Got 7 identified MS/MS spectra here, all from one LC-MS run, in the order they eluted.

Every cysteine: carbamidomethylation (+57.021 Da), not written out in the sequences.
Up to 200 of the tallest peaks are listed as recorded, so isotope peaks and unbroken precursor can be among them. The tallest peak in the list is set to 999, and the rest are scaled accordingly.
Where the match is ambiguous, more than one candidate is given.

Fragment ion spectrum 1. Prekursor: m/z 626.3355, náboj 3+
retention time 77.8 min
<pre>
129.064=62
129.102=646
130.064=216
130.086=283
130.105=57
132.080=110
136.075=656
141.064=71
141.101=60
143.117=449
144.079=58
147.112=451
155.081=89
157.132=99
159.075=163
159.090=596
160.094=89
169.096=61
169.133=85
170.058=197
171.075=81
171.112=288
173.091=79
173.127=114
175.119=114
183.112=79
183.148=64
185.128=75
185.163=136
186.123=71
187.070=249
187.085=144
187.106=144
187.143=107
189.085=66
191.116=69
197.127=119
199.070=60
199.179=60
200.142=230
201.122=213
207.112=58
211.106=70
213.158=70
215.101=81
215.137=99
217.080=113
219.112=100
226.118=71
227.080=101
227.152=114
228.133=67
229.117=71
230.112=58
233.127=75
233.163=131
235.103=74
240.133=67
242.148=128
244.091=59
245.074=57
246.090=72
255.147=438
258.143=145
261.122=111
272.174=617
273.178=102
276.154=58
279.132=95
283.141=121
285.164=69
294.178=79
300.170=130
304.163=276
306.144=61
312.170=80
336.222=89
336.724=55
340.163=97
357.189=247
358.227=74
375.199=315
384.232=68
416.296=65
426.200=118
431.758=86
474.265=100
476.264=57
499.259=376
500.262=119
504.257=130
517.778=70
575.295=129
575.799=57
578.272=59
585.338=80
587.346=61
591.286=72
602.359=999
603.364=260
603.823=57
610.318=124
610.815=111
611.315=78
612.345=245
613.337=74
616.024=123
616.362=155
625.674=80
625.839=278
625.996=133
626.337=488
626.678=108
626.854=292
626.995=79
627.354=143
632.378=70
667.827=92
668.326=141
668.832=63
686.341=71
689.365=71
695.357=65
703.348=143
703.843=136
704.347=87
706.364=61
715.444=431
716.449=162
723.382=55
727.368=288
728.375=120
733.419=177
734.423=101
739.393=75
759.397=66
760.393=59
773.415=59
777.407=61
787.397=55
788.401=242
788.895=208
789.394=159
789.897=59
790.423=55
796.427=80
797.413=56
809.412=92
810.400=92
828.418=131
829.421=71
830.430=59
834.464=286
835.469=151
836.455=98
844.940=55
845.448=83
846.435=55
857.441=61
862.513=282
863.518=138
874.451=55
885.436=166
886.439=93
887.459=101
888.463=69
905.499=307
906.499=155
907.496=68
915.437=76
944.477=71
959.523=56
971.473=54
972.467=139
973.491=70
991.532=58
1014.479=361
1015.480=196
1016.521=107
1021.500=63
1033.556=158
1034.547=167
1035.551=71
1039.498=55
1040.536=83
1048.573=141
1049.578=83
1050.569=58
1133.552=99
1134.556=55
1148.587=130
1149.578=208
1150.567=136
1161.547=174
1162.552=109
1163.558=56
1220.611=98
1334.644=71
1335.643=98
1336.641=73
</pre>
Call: GARVDLDTGEFIGERIK with an M+1 precursor
Conf.: 99%
Theoretical neutral mass: 1874.9850 Da
Fragment matches:
602.359: y5
129.102: y1-H2O
147.112: y1
715.444: y6
499.259: b5
1014.479: b10
727.368: b7
130.086: y1-NH3
862.513: y7
603.364: y5+i
612.345: b6
200.142: y3-NH3²⁺
1015.480: b10+i
1161.547: b11
885.436: b9
716.449: y6+i
1048.573: y9
863.518: y7+i
625.996: precursor³⁺
828.418: b8
728.375: b7+i
500.262: b5+i
1162.552: b11+i
1133.552: a11
886.439: b9+i
810.400: b8-H2O
431.758: y7²⁺
1049.578: y9+i
585.338: y5-NH3
358.227: y6²⁺
689.365: y12²⁺
829.421: b8+i
285.164: b3
384.232: b4
416.296: y3
129.064: b2
857.441: a9
830.430: b8+2i
130.105: y1-H2O+i
1163.558: b11+2i
1134.556: a11+i

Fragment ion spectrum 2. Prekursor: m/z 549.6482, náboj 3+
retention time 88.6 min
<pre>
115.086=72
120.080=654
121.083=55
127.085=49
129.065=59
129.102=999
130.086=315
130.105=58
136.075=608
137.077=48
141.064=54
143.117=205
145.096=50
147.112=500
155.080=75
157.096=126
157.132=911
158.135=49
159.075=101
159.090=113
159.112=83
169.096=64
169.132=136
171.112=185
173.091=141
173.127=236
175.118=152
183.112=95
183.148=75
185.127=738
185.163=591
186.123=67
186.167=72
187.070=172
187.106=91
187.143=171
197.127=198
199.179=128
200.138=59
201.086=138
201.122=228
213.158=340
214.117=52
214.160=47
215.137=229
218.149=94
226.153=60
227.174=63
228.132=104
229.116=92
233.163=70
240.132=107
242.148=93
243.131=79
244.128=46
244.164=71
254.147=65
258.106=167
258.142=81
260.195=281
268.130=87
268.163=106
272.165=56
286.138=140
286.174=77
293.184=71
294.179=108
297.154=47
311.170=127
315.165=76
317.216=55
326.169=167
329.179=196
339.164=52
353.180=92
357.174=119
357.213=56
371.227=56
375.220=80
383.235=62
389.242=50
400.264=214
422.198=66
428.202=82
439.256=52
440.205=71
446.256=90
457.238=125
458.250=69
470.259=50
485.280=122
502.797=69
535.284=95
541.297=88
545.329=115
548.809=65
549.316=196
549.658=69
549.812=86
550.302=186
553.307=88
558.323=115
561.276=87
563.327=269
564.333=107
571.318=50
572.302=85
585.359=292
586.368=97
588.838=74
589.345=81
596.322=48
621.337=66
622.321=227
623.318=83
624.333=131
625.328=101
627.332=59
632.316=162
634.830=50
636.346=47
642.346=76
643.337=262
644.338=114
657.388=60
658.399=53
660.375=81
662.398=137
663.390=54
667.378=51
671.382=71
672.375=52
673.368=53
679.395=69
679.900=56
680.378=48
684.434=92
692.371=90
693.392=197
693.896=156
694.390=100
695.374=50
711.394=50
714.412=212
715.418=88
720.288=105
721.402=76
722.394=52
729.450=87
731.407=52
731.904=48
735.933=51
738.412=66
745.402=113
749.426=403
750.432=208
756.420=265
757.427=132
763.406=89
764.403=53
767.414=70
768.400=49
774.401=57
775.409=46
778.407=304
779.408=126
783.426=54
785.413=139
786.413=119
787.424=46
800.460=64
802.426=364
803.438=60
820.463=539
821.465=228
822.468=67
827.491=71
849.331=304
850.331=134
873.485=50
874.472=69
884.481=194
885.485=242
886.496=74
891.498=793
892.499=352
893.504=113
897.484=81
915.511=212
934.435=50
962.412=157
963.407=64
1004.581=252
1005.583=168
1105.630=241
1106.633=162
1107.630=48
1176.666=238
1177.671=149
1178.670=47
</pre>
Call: IAEGVATLAASVYPRK with an M+1 precursor
Conf.: 99%
Theoretical neutral mass: 1644.9199 Da
Fragment matches:
129.102: y1-H2O
157.132: a2
891.498: y8
185.127: b2
136.075: imm Y
820.463: y7
147.112: y1
749.426: y6
892.499: y8+i
130.086: y1-NH3
563.327: y4
1004.581: y9
1105.630: y10
1176.666: y11
821.465: y7+i
400.264: y3
750.432: y6+i
329.179: GVAT internal
1005.583: y9+i
258.106: AEG internal
1106.633: y10+i
1177.671: y11+i
286.138: EGV internal
662.398: y5
624.333: b7-H2O
357.174: AEGV internal
893.504: y8+2i
564.333: y4+i
240.132: ASV-H2O internal
228.132: GVA internal
353.180: b4-H2O
446.256: y8²⁺
541.297: b6
268.130: EGV-H2O internal
258.142: ASV internal
589.345: y11²⁺+i
375.220: y6²⁺
286.174: a3
642.346: b7
588.838: y11²⁺
502.797: y9²⁺
874.472: y8-NH3
822.468: y7+2i
383.235: y3-NH3
130.105: y1-H2O+i
357.213: ATLA internal
722.394: y14-H2O²⁺
731.407: y14²⁺
470.259: b5
873.485: y8-H2O
158.135: a2+i
731.904: y14²⁺+i
137.077: imm Y+i
1107.630: y10+2i
1178.670: y11+2i

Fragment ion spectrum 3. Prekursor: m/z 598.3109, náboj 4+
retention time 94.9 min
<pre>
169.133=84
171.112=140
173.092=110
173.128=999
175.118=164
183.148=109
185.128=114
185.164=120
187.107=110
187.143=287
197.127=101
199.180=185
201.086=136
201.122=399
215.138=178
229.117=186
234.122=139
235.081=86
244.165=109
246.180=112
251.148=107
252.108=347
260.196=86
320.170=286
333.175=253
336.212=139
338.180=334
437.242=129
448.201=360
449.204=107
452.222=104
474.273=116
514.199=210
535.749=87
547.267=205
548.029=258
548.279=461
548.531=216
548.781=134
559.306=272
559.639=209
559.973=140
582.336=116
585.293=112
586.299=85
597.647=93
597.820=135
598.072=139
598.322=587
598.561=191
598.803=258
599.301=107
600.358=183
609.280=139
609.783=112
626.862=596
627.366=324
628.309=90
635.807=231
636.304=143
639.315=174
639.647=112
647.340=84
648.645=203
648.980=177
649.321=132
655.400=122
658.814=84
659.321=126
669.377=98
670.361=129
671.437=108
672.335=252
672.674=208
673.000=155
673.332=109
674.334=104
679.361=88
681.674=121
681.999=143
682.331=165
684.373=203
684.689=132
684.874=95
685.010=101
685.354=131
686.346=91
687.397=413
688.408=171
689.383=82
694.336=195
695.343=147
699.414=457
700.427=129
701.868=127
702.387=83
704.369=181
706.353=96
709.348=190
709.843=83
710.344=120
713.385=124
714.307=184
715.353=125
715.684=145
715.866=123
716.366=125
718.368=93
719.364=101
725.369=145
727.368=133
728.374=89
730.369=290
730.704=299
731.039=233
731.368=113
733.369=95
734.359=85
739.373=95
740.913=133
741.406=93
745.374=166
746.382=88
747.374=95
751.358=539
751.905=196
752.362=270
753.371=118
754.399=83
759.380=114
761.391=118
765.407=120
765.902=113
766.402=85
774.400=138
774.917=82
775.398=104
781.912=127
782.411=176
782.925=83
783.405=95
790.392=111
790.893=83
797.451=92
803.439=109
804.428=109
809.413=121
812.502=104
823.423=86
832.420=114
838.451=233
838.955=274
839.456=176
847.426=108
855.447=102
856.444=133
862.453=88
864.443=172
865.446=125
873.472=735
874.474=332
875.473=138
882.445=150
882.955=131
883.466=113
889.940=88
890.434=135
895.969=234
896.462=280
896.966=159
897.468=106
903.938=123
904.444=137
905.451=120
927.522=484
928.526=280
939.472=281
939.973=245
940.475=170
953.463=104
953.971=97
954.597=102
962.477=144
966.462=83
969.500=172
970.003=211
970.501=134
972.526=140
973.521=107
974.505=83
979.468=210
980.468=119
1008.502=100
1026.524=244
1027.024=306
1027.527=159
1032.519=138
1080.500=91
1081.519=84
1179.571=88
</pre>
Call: SLHNFDIGRETFVWGRPMVK with an M+1 precursor
Conf.: 99%
Theoretical neutral mass: 2388.2161 Da
Fragment matches:
173.128: a2
873.472: y7
548.279: y18⁴⁺+i
687.397: y6
201.122: b2
338.180: b3
874.474: y7+i
1027.024: y17²⁺+i
730.704: y18³⁺+i
730.369: y18³⁺
320.170: b3-H2O
838.955: y14²⁺+i
559.306: y14³⁺
548.029: y18⁴⁺
1026.524: y17²⁺
895.969: y15²⁺
731.039: y18³⁺+2i
838.451: y14²⁺
635.807: b11²⁺
548.531: y18⁴⁺+2i
970.003: y16²⁺+i
514.199: HNFD internal
559.639: y14³⁺+i
709.348: b12²⁺
714.307: b6
839.456: y14²⁺+2i
782.411: y13²⁺+i
639.315: b16³⁺
969.500: y16²⁺
1027.527: y17²⁺+2i
715.684: b18³⁺+i
636.304: b11²⁺+i
972.526: y8
559.973: y14³⁺+2i
875.473: y7+2i
548.781: y18⁴⁺+3i
970.501: y16²⁺+2i
856.444: y7-NH3
684.689: y17³⁺
670.361: y6-NH3
437.242: y7²⁺
781.912: y13²⁺
715.353: b18³⁺
710.344: b12²⁺+2i
474.273: y4
731.368: y18³⁺+3i
246.180: y2
639.647: b16³⁺+i
585.293: b10²⁺
973.521: y8+i
452.222: b4
709.843: b12²⁺+i

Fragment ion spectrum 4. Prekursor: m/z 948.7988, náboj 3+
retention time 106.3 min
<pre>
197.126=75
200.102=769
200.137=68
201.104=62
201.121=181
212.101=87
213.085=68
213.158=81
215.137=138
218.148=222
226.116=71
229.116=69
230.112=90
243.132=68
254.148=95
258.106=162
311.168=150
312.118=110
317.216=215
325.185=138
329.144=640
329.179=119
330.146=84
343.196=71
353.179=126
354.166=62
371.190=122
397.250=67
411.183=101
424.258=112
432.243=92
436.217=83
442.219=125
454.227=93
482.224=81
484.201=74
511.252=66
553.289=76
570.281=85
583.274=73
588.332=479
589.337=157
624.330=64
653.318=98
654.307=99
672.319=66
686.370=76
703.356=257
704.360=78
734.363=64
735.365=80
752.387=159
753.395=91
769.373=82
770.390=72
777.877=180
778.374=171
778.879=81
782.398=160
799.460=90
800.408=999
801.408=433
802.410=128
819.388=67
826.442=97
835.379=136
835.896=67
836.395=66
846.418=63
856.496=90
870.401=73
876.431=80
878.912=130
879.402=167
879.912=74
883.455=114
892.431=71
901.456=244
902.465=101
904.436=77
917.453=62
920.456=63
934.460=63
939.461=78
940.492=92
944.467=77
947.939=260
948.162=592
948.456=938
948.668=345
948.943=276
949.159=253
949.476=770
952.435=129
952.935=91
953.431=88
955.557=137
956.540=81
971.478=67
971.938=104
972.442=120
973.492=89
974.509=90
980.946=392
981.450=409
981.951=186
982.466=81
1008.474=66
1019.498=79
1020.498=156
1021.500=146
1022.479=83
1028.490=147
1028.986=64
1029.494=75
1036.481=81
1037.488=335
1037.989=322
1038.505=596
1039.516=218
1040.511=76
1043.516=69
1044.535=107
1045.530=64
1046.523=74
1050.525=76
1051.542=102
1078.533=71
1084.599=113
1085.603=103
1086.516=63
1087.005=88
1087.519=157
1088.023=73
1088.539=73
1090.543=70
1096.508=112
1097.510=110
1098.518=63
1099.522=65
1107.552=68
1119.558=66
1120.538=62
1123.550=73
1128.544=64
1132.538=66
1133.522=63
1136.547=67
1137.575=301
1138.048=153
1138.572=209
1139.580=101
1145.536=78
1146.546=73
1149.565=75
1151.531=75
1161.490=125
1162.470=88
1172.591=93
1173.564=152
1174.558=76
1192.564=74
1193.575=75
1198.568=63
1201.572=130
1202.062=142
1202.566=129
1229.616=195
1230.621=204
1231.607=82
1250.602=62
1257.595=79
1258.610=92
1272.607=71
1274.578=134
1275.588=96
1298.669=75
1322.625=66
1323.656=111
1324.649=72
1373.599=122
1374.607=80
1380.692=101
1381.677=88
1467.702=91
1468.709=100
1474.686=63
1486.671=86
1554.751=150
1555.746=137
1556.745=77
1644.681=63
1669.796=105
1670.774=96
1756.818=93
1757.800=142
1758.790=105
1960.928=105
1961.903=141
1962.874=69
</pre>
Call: AQELGATVIGFSDSSGWVHTPDGVDVAK with an M+1 precursor
Conf.: 99%
Theoretical neutral mass: 2842.3774 Da
Fragment matches:
800.408: y8
948.456: precursor³⁺
200.102: b2
329.144: b3
1038.505: y10
588.332: y6
801.408: y8+i
981.450: y19²⁺+i
980.946: y19²⁺
1037.488: y20²⁺
1037.989: y20²⁺+i
1137.575: y11
703.356: y7
901.456: y9
218.148: y2
1039.516: y10+i
317.216: y3
1138.572: y11+i
981.951: y19²⁺+2i
201.121: y2-NH3
777.877: y15²⁺
778.374: y15²⁺+i
258.106: QE internal
782.398: y8-H2O
752.387: b8-H2O
589.337: y6+i
1020.498: y10-H2O
1554.751: y15
1028.490: y20-H2O²⁺
1021.500: y10-H2O+i
215.137: EL-CO internal
1555.746: y15+i
835.379: y16²⁺
878.912: y17²⁺
1201.572: y24²⁺
952.435: y18²⁺
802.410: y8+2i
353.179: QEL-H2O internal
442.219: b4
371.190: QEL internal
972.442: y19-H2O²⁺+i
329.179: GATV internal
883.455: y9-H2O
1323.656: y12
312.118: b3-NH3
1669.796: y16
971.938: y19-H2O²⁺
902.465: y9+i
1139.580: y11+2i
1380.692: y13
1468.709: y14+i
654.307: b7-NH3
653.318: b7-H2O
1756.818: y17
940.492: b10
432.243: y4
952.935: y18²⁺+i
753.395: b8-H2O+i
1467.702: y14
230.112: GAT internal
953.431: y18²⁺+2i
212.101: GAT-H2O internal
570.281: b6
330.146: b3+i
1022.479: b20²⁺
769.373: y15-NH3²⁺
213.158: VI internal
482.224: b5-NH3
778.879: y15²⁺+2i
704.360: y7+i
1556.745: y15+2i
1040.511: y10+2i
1029.494: y20-H2O²⁺+2i
1192.564: y24-H2O²⁺
484.201: PDGVD internal
870.401: y17-NH3²⁺
1324.649: y12+i
770.390: b8
343.196: LGAT internal
1272.607: b13-NH3
200.137: y2-H2O
213.085: PD internal
243.132: EL internal
1322.625: y26²⁺
1119.558: y11-H2O
511.252: y10-NH3²⁺
1028.986: y20-H2O²⁺+i
1128.544: b22²⁺
734.363: y14²⁺
1120.538: y11-NH3
201.104: b2+i

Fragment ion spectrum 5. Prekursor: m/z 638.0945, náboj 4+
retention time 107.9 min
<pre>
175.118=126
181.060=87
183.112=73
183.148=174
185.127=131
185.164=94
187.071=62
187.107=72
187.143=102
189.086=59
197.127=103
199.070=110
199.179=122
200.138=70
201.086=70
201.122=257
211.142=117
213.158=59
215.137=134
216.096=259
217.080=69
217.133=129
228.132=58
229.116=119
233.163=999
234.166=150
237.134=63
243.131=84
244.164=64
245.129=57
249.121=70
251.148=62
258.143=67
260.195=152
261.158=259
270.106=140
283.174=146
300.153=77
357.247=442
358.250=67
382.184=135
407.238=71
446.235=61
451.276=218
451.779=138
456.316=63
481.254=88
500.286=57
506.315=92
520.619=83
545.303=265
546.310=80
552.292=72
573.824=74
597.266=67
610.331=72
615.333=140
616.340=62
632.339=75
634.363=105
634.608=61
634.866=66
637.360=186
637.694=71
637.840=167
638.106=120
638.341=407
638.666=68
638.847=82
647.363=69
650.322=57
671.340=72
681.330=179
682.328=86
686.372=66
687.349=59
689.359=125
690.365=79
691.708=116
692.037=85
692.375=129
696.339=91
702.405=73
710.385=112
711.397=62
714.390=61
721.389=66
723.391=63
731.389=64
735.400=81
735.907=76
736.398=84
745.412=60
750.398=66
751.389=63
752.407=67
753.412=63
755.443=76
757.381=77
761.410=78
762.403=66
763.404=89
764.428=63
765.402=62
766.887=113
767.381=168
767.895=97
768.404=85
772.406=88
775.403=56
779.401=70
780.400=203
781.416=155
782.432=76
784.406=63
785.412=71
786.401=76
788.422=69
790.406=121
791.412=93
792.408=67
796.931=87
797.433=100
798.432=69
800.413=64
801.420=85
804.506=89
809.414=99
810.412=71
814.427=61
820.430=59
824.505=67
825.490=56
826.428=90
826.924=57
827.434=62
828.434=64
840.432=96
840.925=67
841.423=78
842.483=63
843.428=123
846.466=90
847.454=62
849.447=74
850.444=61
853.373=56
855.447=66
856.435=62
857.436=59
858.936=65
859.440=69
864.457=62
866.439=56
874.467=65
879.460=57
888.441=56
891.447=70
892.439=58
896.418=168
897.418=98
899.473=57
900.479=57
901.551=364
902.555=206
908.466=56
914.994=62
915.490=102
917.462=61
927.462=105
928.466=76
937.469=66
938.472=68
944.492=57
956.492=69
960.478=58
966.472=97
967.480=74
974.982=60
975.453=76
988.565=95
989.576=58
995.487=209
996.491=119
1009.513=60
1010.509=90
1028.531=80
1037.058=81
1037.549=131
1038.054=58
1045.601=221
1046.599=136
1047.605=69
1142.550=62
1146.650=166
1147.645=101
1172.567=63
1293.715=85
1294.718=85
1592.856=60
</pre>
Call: FLSQPFHVAEVFTGSPGKYVPLK with an M+1 precursor
Conf.: 98%
Theoretical neutral mass: 2547.3526 Da
Fragment matches:
233.163: a2
357.247: y3
901.551: y8
545.303: PGKYV internal
261.158: b2
1045.601: y10
451.276: y8²⁺
902.555: y8+i
681.330: PFHVAE internal
637.840: precursor⁴⁺
1146.650: y11
260.195: y2
234.166: a2+i
283.174: PGK internal
451.779: y8²⁺+i
1046.599: y10+i
382.184: PFH internal
692.375: y19³⁺+2i
691.708: y19³⁺
915.490: y17²⁺+i
1147.645: y11+i
797.433: y15²⁺+i
988.565: y9
846.466: y16²⁺
1010.509: b9-NH3
763.404: y21³⁺
481.254: PFHV internal
796.931: y15²⁺
682.328: PFHVAE internal+i
1293.715: y12
801.420: b22³⁺
1294.718: y12+i
692.037: y19³⁺+i
1037.058: y19²⁺
546.310: PGKYV internal+i
1028.531: y19-NH3²⁺
761.410: y14²⁺
300.153: VAE internal
573.824: y11²⁺
552.292: PFHVA internal
610.331: y17³⁺
788.422: y15-NH3²⁺
956.492: b8
647.363: y12²⁺
1047.605: y10+2i
938.472: b8-H2O
752.407: y14-H2O²⁺
358.250: y3+i
456.316: y4
914.994: y17²⁺
446.235: PGKY internal
1592.856: y15
1009.513: b9-H2O
892.439: b17-H2O²⁺
989.576: y9+i

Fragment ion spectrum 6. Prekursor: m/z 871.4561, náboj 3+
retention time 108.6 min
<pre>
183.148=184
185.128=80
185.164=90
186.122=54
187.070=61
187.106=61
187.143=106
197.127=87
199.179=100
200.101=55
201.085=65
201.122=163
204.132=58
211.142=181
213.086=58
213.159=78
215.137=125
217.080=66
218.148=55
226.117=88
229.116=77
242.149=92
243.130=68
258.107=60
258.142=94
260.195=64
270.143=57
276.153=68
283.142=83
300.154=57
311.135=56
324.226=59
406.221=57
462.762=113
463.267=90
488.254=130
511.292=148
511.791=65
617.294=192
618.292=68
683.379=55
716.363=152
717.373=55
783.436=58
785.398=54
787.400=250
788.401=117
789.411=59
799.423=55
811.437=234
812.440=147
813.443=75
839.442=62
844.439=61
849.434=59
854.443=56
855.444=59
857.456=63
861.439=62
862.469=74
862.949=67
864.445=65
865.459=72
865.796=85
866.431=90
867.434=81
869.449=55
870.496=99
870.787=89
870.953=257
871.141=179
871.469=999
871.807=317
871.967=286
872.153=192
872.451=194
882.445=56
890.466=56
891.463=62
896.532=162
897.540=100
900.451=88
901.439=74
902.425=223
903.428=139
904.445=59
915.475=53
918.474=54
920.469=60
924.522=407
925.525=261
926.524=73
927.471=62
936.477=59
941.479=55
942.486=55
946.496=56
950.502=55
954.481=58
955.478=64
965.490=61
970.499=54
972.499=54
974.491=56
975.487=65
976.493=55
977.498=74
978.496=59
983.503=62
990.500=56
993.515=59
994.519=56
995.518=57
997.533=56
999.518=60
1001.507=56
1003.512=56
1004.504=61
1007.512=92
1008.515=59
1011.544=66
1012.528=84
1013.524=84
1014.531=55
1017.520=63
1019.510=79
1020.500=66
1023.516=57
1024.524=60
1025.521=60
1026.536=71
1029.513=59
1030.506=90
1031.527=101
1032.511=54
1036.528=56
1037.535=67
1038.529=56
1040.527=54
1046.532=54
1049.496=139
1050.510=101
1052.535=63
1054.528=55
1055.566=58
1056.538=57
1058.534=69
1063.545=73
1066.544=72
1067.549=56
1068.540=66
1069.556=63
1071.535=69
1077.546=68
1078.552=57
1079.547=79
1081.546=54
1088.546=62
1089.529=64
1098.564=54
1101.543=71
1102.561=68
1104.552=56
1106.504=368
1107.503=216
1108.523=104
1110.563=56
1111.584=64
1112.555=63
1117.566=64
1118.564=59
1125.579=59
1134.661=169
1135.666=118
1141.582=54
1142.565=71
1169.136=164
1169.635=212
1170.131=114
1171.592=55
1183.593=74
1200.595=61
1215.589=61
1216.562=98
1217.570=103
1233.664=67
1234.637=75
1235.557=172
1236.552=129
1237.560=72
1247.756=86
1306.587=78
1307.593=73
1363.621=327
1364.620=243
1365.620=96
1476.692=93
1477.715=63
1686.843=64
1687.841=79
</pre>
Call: ARPSVTAQLPLLGAEGFDAVENQAR with an M+2 precursor
Conf.: 90%
Theoretical neutral mass: 2609.3562 Da
Fragment matches:
924.522: b9
1106.504: y10
1363.621: y13
925.525: b9+i
787.400: y7
1364.620: y13+i
811.437: b8
902.425: y8
1107.503: y10+i
617.294: y5
1235.557: y11
1134.661: b11
716.363: y6
511.292: b5
812.440: b8+i
1049.496: y9
903.428: y8+i
488.254: y4
1236.552: y11+i
1135.666: b11+i
788.401: y7+i
462.762: b9²⁺
1217.570: y11-H2O
1365.620: y13+2i
1476.692: y14
242.149: LGA internal
463.267: b9²⁺+i
870.787: precursor³⁺
900.451: y17²⁺
1247.756: b12
1687.841: y16+i
1306.587: y12
813.443: b8+2i
1183.593: y23-NH3²⁺
926.524: b9+2i
1307.593: y12+i
1237.560: y11+2i
618.292: y5+i
955.478: y18-H2O²⁺
1686.843: y16
891.463: y17-H2O²⁺
258.107: GAE internal
324.226: LPL internal
789.411: y7+2i
783.436: a8
406.221: b8²⁺
300.154: AVE internal
1110.563: b22-NH3²⁺
997.533: b20²⁺
683.379: b7

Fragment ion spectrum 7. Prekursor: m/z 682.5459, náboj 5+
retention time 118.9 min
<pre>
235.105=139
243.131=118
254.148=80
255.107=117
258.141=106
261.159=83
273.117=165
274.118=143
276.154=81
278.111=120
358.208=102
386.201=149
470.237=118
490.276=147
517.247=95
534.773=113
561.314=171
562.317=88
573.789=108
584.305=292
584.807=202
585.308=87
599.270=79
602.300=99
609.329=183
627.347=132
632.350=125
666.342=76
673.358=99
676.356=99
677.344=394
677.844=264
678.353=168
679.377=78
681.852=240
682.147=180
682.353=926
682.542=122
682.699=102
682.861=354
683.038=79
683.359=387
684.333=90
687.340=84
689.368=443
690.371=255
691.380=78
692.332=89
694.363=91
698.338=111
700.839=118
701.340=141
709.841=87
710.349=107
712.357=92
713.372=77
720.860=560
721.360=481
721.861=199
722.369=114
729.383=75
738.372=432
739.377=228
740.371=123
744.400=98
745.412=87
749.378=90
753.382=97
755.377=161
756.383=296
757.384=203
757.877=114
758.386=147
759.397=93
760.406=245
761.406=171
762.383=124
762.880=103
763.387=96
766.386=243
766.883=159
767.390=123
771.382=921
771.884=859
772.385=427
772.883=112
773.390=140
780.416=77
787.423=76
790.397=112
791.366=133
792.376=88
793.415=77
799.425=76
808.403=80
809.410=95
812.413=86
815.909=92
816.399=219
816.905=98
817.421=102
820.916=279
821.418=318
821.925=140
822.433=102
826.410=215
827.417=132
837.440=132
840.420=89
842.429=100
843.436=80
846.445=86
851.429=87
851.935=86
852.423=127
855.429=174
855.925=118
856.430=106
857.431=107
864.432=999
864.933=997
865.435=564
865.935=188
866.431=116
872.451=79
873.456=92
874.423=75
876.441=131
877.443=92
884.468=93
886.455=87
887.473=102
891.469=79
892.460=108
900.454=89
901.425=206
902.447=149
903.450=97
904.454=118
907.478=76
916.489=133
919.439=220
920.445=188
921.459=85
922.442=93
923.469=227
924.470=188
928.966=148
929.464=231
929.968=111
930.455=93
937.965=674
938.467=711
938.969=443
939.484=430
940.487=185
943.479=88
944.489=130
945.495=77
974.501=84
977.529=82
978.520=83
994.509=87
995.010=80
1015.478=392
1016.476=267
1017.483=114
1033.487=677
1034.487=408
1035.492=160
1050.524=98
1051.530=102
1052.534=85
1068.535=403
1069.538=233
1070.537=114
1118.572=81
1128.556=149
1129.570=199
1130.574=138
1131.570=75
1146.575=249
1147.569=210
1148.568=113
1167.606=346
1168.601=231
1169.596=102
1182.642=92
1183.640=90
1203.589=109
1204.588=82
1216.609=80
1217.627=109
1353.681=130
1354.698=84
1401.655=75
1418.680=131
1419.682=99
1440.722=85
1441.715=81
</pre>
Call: EILRDEYNIGTNIFSVTSWVELAREGHEK with an M+3 precursor
Conf.: 99%
Theoretical neutral mass: 3404.7001 Da
Fragment matches:
864.432: y15²⁺
864.933: y15²⁺+i
771.382: y13²⁺
771.884: y13²⁺+i
938.467: y16²⁺+i
1033.487: b8
937.965: y16²⁺
865.435: y15²⁺+2i
720.860: y12²⁺
721.360: y12²⁺+i
938.969: y16²⁺+2i
738.372: b6-H2O
772.385: y13²⁺+2i
1034.487: b8+i
1068.535: y9
677.344: y11²⁺
1015.478: b8-H2O
1167.606: y10
821.418: y14²⁺+i
756.383: b6
584.305: y10²⁺
820.916: y14²⁺
1016.476: b8-H2O+i
677.844: y11²⁺+i
1146.575: b9
766.386: b13²⁺
1069.538: y9+i
929.464: y16-H2O²⁺+i
1168.601: y10+i
739.377: b6-H2O+i
919.439: b7
826.410: y7
1147.569: b9+i
757.384: b6+i
584.807: y10²⁺+i
721.861: y12²⁺+2i
865.935: y15²⁺+3i
920.445: b7+i
609.329: b5-H2O
855.429: y15-H2O²⁺
273.117: GTN internal
755.377: y6
1035.492: b8+2i
766.883: b13²⁺+i
386.201: NIGT internal
1128.556: b9-H2O
928.966: y16-H2O²⁺
758.386: b6+2i
274.118: SW internal
701.340: b12-H2O²⁺+i
821.925: y14²⁺+2i
235.105: FS internal
827.417: y7+i
627.347: b5
1418.680: b12
1353.681: y11
762.383: y13-H2O²⁺
767.390: b13²⁺+2i
278.111: YN internal
855.925: y15-H2O²⁺+i
243.131: b2
700.839: b12-H2O²⁺
470.237: y4
255.107: GTN-H2O internal
1017.483: b8-H2O+2i
722.369: y12²⁺+3i
1070.537: y9+2i
534.773: y9²⁺
1148.568: b9+2i
772.883: y13²⁺+3i
929.968: y16-H2O²⁺+2i
1203.589: b10
573.789: b9²⁺
258.141: y2-H2O
856.430: y15-H2O²⁺+2i
762.880: y13-H2O²⁺+i
822.433: y14²⁺+3i
1051.530: y18²⁺
1169.596: y10+2i
1419.682: b12+i
602.300: b10²⁺
1050.524: y9-H2O
763.387: y13-H2O²⁺+2i
517.247: b8²⁺
809.410: y7-H2O+i
585.308: y10²⁺+2i
709.841: b12²⁺
994.509: y17²⁺
1440.722: y12
261.159: IF internal
1204.588: b10+i
1441.715: y12+i
276.154: y2
1118.572: a9
995.010: y17²⁺+i
808.403: y7-H2O
599.270: y5
874.423: b15-H2O²⁺
1401.655: b12-NH3

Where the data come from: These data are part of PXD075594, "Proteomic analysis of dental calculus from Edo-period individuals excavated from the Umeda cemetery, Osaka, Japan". Recorded for this sample: organism: Homo sapiens; material: dental calculus (archaeological). Protease for the digest: trypsin. These are HCD spectra acquired on Q Exactive Plus.